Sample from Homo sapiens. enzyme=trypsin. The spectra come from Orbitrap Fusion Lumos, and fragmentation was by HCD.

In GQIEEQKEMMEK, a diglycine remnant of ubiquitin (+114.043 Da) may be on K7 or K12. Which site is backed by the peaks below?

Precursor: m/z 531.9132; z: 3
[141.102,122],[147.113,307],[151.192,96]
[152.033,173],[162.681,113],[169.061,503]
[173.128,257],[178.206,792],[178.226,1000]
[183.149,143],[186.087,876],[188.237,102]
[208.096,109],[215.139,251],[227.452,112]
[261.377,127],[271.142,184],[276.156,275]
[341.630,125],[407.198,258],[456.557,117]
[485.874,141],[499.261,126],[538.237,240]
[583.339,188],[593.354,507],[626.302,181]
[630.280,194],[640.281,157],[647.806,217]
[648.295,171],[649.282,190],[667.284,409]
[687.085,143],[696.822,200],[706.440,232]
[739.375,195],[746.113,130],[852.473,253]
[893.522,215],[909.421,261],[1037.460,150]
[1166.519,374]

Modified at K7: GQIEEQK(gg)EMMEK. Ion(s) y1 at 147.113, y2 at 276.156 and y3 at 407.198: match for K7, no match for K12.

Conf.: 99%
Assigned peaks: 147.11 y1 | 169.06 b2-NH3 | 186.09 b2 | 276.16 y2 | 407.20 y3 | 538.24 y4 | 648.30 y9²⁺ | 667.28 y5 | 909.42 y6 | 1166.52 y8